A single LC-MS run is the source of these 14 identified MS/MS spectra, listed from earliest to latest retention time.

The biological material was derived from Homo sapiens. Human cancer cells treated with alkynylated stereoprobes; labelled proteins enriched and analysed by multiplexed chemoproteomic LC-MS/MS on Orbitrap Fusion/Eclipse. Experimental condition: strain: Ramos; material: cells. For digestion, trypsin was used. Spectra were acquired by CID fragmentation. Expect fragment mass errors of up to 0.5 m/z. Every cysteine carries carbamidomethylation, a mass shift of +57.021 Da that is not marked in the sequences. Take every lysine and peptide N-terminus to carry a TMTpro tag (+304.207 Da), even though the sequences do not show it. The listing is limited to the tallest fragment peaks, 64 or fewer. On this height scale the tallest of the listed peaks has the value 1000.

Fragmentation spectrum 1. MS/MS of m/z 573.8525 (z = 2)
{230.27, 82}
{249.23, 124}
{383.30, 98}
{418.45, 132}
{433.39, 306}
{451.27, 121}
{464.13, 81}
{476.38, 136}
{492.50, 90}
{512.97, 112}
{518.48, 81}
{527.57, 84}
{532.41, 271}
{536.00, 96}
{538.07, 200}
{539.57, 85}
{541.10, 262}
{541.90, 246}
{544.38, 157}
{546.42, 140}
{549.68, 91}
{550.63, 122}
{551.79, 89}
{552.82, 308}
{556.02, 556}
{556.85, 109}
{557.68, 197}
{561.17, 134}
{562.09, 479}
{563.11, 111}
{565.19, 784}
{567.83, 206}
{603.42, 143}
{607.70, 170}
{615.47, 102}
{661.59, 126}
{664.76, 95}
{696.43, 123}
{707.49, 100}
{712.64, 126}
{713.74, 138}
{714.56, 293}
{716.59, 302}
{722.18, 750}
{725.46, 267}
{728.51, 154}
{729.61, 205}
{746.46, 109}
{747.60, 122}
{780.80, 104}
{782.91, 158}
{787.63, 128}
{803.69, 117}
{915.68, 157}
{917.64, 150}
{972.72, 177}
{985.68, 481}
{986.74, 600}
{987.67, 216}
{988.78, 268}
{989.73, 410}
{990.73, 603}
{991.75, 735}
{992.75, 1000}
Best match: QVALAQGR (prob. 90%)
Cleavages seen: 7 of 7 | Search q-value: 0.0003 | From protein: FH1/FH2 domain-containing protein 1 (FHOD1, Q9Y613) | Taxon: Homo sapiens
Labelled peaks: 544.38 (y5), 615.47 (y6), 714.56 (y7), 433.39 (b1), 532.41 (b2), 603.42 (b3), 716.59 (b4), 787.63 (b5), 915.68 (b6), 972.72 (b7), 565.19 (p-H2O 2+)

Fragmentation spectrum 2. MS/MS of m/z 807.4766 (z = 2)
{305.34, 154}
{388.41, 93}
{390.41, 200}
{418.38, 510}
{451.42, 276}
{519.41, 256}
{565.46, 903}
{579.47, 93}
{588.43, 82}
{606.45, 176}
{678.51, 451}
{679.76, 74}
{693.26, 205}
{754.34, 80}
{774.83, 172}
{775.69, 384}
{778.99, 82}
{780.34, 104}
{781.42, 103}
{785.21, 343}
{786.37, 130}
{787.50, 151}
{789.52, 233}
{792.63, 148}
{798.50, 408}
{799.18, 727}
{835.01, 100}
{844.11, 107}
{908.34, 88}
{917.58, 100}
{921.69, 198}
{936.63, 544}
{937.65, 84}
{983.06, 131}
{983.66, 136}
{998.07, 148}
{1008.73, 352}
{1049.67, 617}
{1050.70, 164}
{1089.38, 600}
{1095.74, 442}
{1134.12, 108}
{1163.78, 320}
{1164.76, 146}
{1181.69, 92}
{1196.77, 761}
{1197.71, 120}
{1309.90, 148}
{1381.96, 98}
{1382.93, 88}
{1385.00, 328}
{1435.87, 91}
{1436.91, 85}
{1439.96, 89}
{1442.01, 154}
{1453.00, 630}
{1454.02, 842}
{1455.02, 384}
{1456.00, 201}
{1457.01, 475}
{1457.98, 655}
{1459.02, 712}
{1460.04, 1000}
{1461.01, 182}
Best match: LTSSNEINK (prob. 99%)
Cleavages seen: 7 of 8 | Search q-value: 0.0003 | From protein: SR-related and CTD-associated factor 8 (SCAF8, Q9UPN6) | Taxon: Homo sapiens
Labelled peaks: 451.42 (y1), 565.46 (y2), 678.51 (y3), 921.69 (y5), 1008.73 (y6), 1095.74 (y7), 1196.77 (y8), 418.38 (b1), 519.41 (b2), 606.45 (b3), 936.63 (b6), 1049.67 (b7), 1163.78 (b8), 588.43 (b3-H2O), 789.52 (b5-H2O), 390.41 (a1), 798.50 (p-H2O 2+), 937.65 (b6 13C), 1050.70 (b7 13C), 1164.76 (b8 13C), 1197.71 (y8 13C)

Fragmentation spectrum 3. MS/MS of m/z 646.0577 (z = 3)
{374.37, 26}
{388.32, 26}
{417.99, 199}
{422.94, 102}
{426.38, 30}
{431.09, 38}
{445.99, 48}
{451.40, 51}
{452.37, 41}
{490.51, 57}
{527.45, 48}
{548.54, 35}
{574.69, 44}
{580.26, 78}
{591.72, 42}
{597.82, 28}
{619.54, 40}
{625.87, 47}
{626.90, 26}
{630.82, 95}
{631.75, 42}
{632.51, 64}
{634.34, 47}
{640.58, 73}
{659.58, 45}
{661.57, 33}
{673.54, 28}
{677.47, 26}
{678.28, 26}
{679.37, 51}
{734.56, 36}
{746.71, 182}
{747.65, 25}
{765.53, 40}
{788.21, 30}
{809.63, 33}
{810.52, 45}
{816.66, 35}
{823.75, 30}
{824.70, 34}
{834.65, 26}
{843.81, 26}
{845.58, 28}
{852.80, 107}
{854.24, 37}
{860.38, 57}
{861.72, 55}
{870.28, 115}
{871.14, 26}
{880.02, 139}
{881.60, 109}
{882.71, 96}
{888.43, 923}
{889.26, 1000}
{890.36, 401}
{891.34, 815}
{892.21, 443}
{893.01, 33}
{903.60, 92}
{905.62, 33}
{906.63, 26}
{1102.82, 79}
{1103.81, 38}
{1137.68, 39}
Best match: GQEQLLENIKR (prob. 90%)
Cleavages seen: 5 of 10 | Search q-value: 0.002 | From protein: Heat shock factor protein 1 (HSF1, Q00613) | Taxon: Homo sapiens
Labelled peaks: 834.65 (y4), 417.99 (y4 2+), 659.58 (y8 2+), 788.21 (y10 2+), 490.51 (b2), 619.54 (b3), 1102.82 (b7), 881.60 (b10 2+), 1103.81 (b7 13C)

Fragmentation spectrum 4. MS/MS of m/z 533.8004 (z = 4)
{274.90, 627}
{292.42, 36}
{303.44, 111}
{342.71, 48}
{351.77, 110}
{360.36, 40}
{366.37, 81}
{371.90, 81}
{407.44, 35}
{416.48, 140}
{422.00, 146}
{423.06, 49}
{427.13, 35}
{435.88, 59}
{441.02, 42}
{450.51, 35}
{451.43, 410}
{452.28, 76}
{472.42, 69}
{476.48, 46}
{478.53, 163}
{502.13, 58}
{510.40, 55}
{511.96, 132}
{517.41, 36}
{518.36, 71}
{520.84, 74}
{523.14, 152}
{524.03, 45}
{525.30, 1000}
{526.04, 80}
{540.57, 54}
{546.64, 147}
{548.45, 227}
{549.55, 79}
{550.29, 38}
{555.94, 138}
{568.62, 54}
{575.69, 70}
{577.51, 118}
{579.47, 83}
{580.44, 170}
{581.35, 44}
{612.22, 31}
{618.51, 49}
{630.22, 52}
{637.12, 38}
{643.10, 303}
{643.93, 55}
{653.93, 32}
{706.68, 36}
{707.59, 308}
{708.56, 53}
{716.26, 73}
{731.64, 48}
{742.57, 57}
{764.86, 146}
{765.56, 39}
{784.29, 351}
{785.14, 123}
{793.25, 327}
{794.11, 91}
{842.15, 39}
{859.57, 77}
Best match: GETIHIPTMENGPK (prob. 99%)
Cleavages seen: 8 of 13 | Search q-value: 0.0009 | From protein: Branched-chain-amino-acid aminotransferase, cytosolic (BCAT1, P54687) | Taxon: Homo sapiens
Labelled peaks: 451.43 (y1), 548.45 (y2), 274.90 (y2 2+), 303.44 (y3 2+), 422.00 (b5 2+), 478.53 (b6 2+), 577.51 (b8 2+), 643.10 (b9 2+), 707.59 (b10 2+), 764.86 (b11 2+), 793.25 (b12 2+), 580.44 (y8-H2O 2+), 452.28 (y1 13C), 549.55 (y2 13C)

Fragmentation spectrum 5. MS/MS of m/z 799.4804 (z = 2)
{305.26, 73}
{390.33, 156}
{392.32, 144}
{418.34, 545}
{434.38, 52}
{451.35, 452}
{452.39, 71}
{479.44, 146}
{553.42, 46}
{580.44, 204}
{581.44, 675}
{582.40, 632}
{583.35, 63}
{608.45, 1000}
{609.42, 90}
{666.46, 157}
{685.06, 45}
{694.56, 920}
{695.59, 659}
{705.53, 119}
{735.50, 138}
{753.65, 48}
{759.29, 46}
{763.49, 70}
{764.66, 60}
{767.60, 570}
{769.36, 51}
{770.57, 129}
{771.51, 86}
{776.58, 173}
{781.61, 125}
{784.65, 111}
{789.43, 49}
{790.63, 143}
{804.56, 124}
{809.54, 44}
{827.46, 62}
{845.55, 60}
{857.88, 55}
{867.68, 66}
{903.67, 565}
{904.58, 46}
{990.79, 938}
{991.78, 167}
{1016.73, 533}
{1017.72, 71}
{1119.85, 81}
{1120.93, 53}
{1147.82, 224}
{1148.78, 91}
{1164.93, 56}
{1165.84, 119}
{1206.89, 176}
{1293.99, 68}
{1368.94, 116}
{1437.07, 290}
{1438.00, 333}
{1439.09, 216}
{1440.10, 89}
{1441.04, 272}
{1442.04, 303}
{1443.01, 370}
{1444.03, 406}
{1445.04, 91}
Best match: SSEPVVIMK (prob. 99%)
Cleavages seen: 8 of 8 | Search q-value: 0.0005 | From protein: Proliferation marker protein Ki-67 (MKI67, P46013) | Taxon: Homo sapiens
Labelled peaks: 695.59 (y3), 990.79 (y6), 1119.85 (y7), 1206.89 (y8), 392.32 (b1), 479.44 (b2), 608.45 (b3), 705.53 (b4), 804.56 (b5), 903.67 (b6), 1016.73 (b7), 1147.82 (b8), 434.38 (y1-NH3), 580.44 (a3), 451.35 (y1 or a2), 776.58 (a5 or y4-H2O), 790.63 (p-H2O 2+), 609.42 (b3 13C), 904.58 (b6 13C), 991.78 (y6 13C), 1017.72 (b7 13C), 1120.93 (y7 13C), 1148.78 (b8 13C)

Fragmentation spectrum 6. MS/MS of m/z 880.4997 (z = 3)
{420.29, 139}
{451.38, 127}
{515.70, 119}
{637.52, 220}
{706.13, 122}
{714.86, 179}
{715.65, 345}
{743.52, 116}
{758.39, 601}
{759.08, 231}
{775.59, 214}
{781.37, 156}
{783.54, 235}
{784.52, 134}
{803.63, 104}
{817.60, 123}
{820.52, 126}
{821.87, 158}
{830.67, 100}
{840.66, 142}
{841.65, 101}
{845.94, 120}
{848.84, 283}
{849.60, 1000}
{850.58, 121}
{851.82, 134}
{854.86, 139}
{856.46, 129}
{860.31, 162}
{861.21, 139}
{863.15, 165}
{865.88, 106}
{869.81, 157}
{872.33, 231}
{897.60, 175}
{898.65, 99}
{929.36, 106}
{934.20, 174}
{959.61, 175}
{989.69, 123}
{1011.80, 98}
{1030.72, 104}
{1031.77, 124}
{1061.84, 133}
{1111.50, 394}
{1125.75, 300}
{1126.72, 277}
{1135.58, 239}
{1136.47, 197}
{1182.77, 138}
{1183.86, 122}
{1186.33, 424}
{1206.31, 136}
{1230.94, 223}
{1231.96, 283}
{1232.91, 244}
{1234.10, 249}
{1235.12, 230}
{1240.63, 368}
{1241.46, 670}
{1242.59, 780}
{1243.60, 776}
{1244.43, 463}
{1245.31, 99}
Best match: DYTVNLDGQVAEAGVKPVR (prob. 99%)
Cleavages seen: 11 of 18 | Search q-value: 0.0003 | From protein: Mediator of RNA polymerase II transcription subunit 26 (MED26, O95402) | Taxon: Homo sapiens
Labelled peaks: 803.63 (y4), 959.61 (y6), 1030.72 (y7), 1230.94 (y9), 758.39 (y12 2+), 872.33 (y14 2+), 929.36 (y15 2+), 420.29 (b1), 783.54 (b4), 897.60 (b5), 1125.75 (b7), 1182.77 (b8), 869.81 (b14 2+), 1135.58 (b16 2+), 784.52 (b4 13C), 898.65 (b5 13C)

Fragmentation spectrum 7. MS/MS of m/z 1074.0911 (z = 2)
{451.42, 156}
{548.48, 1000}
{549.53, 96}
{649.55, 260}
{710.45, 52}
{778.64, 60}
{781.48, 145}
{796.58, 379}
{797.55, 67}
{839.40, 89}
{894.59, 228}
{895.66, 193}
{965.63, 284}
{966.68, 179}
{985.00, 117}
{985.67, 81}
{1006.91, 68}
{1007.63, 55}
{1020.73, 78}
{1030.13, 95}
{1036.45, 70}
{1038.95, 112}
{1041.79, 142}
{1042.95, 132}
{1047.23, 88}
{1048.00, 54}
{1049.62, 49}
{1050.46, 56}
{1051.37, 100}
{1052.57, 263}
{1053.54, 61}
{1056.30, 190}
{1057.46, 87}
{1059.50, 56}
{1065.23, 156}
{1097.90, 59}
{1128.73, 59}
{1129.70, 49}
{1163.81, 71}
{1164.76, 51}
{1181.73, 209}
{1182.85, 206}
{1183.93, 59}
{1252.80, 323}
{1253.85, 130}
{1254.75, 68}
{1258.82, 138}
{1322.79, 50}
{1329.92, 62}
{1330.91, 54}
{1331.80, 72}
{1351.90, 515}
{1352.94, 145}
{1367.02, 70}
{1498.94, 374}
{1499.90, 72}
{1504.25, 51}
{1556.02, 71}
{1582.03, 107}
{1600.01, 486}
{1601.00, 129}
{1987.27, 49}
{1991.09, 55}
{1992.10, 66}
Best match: ASCSALASEAVFTPK (prob. 99%)
Cleavages seen: 11 of 14 | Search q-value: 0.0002 | From protein: Isoform 3 of Ligand-dependent corepressor (LCOR, Q96JN0-3) | Taxon: Homo sapiens
Labelled peaks: 451.42 (y1), 548.48 (y2), 649.55 (y3), 796.58 (y4), 895.66 (y5), 966.68 (y6), 1253.85 (y9), 1367.02 (y10), 710.45 (b4), 781.48 (b5), 894.59 (b6), 965.63 (b7), 1052.57 (b8), 1181.73 (b9), 1252.80 (b10), 1351.90 (b11), 1498.94 (b12), 1600.01 (b13), 778.64 (y4-H2O), 1163.81 (b9-H2O), 1582.03 (b13-H2O), 1065.23 (p-H2O 2+), 549.53 (y2 13C), 797.55 (y4 13C), 1053.54 (b8 13C), 1254.75 (y9 13C), 1352.94 (b11 13C), 1499.90 (b12 13C), 1601.00 (b13 13C)

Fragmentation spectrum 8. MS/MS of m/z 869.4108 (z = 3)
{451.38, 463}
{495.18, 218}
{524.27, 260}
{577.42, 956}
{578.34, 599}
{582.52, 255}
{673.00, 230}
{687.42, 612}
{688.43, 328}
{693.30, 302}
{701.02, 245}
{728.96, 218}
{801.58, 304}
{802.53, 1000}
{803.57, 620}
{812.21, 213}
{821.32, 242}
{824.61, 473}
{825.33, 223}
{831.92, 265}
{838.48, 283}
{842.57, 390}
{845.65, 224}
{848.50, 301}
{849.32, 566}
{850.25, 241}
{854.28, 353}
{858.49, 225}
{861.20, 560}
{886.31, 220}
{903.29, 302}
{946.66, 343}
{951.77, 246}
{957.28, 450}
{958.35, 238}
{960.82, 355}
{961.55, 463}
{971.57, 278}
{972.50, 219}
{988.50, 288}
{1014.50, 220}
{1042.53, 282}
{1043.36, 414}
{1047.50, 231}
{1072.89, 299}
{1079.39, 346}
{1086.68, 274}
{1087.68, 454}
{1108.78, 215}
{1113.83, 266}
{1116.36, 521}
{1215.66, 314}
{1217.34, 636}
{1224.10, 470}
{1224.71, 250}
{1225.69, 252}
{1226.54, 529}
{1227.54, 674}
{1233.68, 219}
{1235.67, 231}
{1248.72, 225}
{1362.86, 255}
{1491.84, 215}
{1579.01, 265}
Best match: SANPQWQEQFDFHYFSDR (prob. 99%)
Cleavages seen: 9 of 17 | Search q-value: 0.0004 | From protein: Multiple C2 and transmembrane domain-containing protein 2 (MCTP2, Q6DN12) | Taxon: Homo sapiens
Labelled peaks: 524.27 (y4), 687.42 (y5), 824.61 (y6), 1086.68 (y8), 1233.68 (y9), 903.29 (y13 2+), 1072.89 (y16 2+), 577.42 (b3), 802.53 (b5), 988.50 (b6), 960.82 (b13 2+), 951.77 (b13-H2O 2+), 971.57 (y7 or b6-NH3), 688.43 (y5 13C), 803.57 (b5 13C)

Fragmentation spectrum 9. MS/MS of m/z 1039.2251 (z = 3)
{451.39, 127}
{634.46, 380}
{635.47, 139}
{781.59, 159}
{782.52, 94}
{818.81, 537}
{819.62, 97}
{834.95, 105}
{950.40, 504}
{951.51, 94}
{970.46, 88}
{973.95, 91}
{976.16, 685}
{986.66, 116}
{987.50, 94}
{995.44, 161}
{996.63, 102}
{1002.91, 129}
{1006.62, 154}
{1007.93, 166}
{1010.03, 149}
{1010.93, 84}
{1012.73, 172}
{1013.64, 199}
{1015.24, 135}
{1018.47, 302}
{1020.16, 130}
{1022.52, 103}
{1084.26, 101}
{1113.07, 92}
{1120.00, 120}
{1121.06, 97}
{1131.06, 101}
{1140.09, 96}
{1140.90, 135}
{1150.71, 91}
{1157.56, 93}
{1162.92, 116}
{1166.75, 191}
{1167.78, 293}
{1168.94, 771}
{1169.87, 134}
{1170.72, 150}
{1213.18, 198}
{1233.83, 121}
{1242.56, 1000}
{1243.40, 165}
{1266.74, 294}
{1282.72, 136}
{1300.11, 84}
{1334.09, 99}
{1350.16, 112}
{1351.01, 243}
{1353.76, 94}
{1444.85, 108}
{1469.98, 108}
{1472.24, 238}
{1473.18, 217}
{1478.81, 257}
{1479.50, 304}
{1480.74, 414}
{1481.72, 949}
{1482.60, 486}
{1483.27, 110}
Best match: LTDFPPIKDQADEAQYCQLVR (prob. 90%)
Cleavages seen: 7 of 20 | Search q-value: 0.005 | From protein: Branched-chain alpha-ketoacid dehydrogenase kinase (BCKDK, O14874) | Taxon: Homo sapiens
Labelled peaks: 1166.75 (y9), 1480.74 (y12), 1120.00 (y16 2+), 1350.16 (y20 2+), 634.46 (b3), 781.59 (b4), 818.81 (b9 2+), 1140.09 (b15 2+), 635.47 (b3 13C), 782.52 (b4 13C)

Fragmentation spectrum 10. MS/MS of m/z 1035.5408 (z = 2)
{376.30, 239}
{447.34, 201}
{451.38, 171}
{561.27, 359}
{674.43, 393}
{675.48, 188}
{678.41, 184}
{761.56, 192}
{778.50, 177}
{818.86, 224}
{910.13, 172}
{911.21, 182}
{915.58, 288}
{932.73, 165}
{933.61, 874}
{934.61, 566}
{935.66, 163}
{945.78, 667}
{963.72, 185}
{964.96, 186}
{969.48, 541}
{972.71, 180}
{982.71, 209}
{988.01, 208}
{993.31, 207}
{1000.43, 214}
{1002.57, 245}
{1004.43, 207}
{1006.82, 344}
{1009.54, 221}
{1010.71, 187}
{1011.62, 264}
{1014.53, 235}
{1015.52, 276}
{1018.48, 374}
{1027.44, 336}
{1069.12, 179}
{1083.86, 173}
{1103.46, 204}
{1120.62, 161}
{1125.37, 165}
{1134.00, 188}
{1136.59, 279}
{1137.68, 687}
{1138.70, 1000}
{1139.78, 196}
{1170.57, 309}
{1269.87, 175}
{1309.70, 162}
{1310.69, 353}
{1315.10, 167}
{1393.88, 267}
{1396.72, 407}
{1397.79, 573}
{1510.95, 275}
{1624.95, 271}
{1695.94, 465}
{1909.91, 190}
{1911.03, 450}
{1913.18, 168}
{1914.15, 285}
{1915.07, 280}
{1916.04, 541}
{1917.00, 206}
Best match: AANLSGDCSLVNEIFR (prob. 99%)
Cleavages seen: 7 of 15 | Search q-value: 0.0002 | From protein: Mitochondrial inner membrane protease ATP23 homolog (ATP23, Q9Y6H3) | Taxon: Homo sapiens
Labelled peaks: 678.41 (y5), 1137.68 (y9), 1309.70 (y11), 1396.72 (y12), 376.30 (b1), 447.34 (b2), 561.27 (b3), 674.43 (b4), 761.56 (b5), 933.61 (b7), 1120.62 (y9-NH3), 915.58 (b7-H2O), 1027.44 (p-NH3 2+), 675.48 (b4 13C), 934.61 (b7 13C)

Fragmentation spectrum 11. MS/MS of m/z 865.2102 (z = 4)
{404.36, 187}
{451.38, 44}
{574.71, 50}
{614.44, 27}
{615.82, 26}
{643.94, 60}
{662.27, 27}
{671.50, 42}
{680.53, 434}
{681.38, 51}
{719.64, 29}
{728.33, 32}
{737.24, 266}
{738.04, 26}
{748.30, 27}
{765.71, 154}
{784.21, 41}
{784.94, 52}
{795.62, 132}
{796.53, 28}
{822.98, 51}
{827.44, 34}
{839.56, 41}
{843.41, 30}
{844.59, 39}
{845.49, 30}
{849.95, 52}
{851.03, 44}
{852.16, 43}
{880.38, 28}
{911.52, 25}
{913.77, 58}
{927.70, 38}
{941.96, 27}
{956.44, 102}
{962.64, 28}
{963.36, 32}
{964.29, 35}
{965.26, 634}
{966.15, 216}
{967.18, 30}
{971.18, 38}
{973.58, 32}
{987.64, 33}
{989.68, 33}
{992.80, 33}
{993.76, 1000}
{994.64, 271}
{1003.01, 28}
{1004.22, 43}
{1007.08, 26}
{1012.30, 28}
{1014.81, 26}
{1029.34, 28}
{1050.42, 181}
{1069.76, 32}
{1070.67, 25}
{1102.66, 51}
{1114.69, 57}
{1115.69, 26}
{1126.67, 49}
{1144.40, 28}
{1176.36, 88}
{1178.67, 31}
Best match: VPLNTCLQELGPLEPEEMIEHCLK (prob. 90%)
Cleavages seen: 10 of 23 | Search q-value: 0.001 | From protein: Sister chromatid cohesion protein DCC1 (DSCC1, Q9BVC3) | Taxon: Homo sapiens
Labelled peaks: 451.38 (y1), 795.62 (y10 2+), 965.26 (y13 2+), 993.76 (y14 2+), 1050.42 (y15 2+), 1114.69 (y16 2+), 404.36 (b1), 614.44 (b3), 989.68 (b6), 1102.66 (b7), 680.53 (b9 2+), 737.24 (b10 2+), 765.71 (b11 2+), 956.44 (y13-H2O 2+ or y13-NH3 2+)

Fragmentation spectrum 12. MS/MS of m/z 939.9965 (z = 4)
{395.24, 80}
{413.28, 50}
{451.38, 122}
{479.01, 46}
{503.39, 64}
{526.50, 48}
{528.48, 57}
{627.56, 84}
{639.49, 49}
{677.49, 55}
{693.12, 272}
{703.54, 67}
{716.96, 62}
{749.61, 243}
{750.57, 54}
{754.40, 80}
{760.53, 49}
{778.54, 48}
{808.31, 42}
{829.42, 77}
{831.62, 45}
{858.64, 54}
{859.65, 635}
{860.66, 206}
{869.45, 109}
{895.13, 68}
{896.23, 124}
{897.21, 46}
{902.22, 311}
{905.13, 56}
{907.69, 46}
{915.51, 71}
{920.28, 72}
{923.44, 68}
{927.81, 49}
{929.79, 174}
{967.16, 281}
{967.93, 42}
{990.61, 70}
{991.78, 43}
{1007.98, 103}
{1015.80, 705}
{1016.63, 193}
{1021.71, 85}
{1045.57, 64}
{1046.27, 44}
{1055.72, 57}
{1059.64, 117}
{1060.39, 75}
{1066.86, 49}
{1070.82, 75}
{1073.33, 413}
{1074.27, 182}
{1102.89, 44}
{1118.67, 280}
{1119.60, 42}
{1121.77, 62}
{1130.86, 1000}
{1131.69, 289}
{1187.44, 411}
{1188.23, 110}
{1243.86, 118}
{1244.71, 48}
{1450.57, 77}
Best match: VVSIGVPVSELLDDPSGPAGSLTSVEFCGGTHLR (prob. 90%)
Cleavages seen: 15 of 33 | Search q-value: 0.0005 | From protein: Alanine--tRNA ligase, cytoplasmic (AARS1, P49588) | Taxon: Homo sapiens
Labelled peaks: 526.50 (y4), 895.13 (y17 2+), 923.44 (y18 2+), 967.16 (y19 2+), 1015.80 (y20 2+), 1073.33 (y21 2+), 1130.86 (y22 2+), 1187.44 (y23 2+), 1243.86 (y24 2+), 1118.67 (y33 3+), 503.39 (b2), 703.54 (b4), 760.53 (b5), 859.65 (b6), 1055.72 (b8), 693.12 (b11 2+), 749.61 (b12 2+), 860.66 (b6 13C)

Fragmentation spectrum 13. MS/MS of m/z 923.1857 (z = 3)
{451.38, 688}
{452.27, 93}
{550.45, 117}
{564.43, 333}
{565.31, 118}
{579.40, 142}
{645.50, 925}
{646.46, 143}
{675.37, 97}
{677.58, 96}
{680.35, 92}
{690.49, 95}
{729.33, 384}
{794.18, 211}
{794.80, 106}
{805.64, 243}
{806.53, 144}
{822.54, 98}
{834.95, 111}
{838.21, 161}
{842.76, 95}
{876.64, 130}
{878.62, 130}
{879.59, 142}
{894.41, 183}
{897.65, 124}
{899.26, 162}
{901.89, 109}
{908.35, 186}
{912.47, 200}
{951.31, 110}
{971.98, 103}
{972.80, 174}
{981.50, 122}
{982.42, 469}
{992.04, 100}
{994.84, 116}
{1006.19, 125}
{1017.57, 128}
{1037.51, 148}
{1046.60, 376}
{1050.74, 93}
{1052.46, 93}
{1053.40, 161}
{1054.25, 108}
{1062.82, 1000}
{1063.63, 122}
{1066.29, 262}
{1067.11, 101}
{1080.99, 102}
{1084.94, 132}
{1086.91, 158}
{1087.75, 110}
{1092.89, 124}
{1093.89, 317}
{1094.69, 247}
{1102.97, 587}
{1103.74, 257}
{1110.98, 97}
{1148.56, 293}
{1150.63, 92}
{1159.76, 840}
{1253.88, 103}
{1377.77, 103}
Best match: ALLSSSDDPPAEVDIFELLK (prob. 90%)
Cleavages seen: 7 of 19 | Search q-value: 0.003 | From protein: TBC1 domain family member 9B (TBC1D9B, Q66K14) | Taxon: Homo sapiens
Labelled peaks: 451.38 (y1), 564.43 (y2), 677.58 (y3), 838.21 (y12 2+), 794.18 (b13 2+), 908.35 (b15 2+), 981.50 (b16 2+), 1102.97 (b18 2+), 1093.89 (b18-H2O 2+ or b8), 452.27 (y1 13C), 565.31 (y2 13C)

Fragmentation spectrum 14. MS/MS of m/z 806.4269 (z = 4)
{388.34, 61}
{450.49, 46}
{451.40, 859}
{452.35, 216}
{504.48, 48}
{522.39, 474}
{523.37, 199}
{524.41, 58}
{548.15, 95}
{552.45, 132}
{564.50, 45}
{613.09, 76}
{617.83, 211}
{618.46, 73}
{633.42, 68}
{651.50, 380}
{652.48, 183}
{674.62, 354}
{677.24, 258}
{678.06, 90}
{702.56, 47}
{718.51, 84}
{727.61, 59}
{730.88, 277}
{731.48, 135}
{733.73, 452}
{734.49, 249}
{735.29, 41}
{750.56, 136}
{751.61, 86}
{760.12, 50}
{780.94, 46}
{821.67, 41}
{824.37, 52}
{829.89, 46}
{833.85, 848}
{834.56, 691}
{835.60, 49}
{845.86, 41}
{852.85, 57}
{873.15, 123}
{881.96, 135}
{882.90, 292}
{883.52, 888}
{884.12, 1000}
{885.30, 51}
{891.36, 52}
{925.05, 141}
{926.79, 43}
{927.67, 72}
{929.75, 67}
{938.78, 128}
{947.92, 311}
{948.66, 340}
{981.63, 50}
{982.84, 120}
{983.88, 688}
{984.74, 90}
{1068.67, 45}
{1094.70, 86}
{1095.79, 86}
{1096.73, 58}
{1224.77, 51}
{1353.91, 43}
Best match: FFQSFSDALIDEDPQAALEELTK (prob. 90%)
Cleavages seen: 9 of 22 | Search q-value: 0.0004 | From protein: Protein SGT1 homolog (SUGT1, Q9Y2Z0) | Taxon: Homo sapiens
Labelled peaks: 451.40 (y1), 552.45 (y2), 702.56 (y10 2+), 760.12 (y11 2+), 824.37 (y12 2+), 881.96 (y13 2+), 938.78 (y14 2+), 727.61 (b3), 617.83 (b8 2+), 674.62 (b9 2+), 873.15 (y13-H2O 2+)